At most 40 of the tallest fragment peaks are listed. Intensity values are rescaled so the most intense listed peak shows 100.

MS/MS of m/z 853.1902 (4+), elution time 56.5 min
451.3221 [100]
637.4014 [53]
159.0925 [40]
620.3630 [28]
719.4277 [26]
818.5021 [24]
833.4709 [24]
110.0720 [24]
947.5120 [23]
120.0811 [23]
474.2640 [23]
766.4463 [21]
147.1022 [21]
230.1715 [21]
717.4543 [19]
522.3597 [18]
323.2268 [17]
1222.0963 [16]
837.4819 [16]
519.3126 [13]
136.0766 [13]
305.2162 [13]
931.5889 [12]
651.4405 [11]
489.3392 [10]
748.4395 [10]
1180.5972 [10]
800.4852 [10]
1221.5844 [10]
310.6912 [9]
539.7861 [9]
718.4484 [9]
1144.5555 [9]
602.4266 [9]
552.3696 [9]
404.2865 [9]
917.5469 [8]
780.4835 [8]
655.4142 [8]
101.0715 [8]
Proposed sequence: (tmtpro)-VDTVNNMADELINSGHSDAATIAEWK(tmtpro)
Probability correct: 90%
Mods: a TMTpro tag on the N-terminus and a TMTpro tag on K26 | Molecular formula: C134[13C]14H235N35[15N]4O50S | Error: +5.9 ppm | Share of listed intensity explained: 60% | Cleavages seen: 11 of 25 | Protein: Spectrin beta chain, non-erythrocytic 1 (Sptbn1, Q62261) | Protein positions: 1755-1780 | Protein's organism: Mus musculus | Neutral mass: 3408.732 Da
Peak identities:
110.07  H immonium
159.09  W immonium
305.22  tag ion
310.69  y2-NH3++
404.29  b1
451.32  y1
519.31  b2
620.36  b3
637.40  y2
719.43  b4
748.44  y3-H2O
766.45  y3
833.47  b5
837.48  y4
947.51  b6
1144.56  b19++
1221.58  b21-H2O++
1222.10  b21-H2O++ iso1

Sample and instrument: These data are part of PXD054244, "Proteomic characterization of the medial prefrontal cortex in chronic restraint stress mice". Organism of origin: Mus musculus. Sample details: material: medial prefrontal cortex. Proteolysis: trypsin. The mass spectrometer used for acquisition was Orbitrap Fusion Lumos.